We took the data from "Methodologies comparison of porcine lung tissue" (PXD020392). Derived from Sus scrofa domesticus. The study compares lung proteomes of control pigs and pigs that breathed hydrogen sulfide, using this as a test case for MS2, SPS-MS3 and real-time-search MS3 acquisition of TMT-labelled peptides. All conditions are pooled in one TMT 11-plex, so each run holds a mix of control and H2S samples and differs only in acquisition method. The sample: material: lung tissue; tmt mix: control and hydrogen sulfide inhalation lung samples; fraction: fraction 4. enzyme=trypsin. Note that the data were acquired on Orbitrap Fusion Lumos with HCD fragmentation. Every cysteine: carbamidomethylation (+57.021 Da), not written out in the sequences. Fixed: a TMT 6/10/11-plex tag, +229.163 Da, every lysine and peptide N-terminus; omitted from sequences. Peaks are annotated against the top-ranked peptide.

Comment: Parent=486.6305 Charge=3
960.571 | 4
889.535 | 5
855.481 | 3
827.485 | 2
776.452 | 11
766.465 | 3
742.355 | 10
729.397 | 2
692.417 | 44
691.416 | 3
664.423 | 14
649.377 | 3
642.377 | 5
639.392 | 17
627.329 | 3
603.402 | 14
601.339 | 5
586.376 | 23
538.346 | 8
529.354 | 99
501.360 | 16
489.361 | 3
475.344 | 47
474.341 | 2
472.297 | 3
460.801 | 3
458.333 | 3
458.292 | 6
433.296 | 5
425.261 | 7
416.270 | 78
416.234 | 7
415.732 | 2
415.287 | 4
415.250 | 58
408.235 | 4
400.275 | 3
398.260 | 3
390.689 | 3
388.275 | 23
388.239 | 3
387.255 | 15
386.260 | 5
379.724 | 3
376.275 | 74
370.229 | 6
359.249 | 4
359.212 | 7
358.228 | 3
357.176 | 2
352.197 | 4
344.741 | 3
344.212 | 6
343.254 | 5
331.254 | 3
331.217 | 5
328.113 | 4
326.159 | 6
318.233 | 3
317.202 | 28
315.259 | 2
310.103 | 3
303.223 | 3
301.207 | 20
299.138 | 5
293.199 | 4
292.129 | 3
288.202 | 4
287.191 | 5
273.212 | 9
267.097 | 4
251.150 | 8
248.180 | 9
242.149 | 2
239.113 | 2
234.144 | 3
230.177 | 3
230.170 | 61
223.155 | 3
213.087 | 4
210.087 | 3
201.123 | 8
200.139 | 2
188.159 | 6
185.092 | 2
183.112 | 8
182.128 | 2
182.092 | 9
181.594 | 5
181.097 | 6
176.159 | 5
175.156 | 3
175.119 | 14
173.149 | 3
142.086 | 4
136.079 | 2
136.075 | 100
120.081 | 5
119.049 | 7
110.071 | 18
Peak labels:
- Imm-Y, 136.075
- b3, 529.354
- b2, 416.270
- y1, 376.275
- whole tag, 230.170
- y2, 475.344
- b4, 692.417
- b1, 317.202
- a2, 388.275
- y3-NH3, 586.376
- a3, 501.360
- a4, 664.423
- y3, 603.402
- y1-NH3, 359.249
- b5, 855.481
- internal-YQ, 292.129
- b2-H2O, 398.260
- y4, 766.465
- a5, 827.485
Candidates:
1) SVIYYQVK, very strong
Modifications: only the fixed ones
Calculated monoisotopic mass: 1456.8695 Da
Bonds covered: 7 of 7
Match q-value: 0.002
Stretches of unproven order: none
Another precursor seems to contribute: ANPDDLQALHTLHLR, 4+, precursor 486.52. Ions: y1 175.119, y2 288.202, b2 415.250, y3 425.261, y4 538.346, b4 627.329, y5 639.392, b5 742.355, y6 776.452, y7 889.535, y8 960.571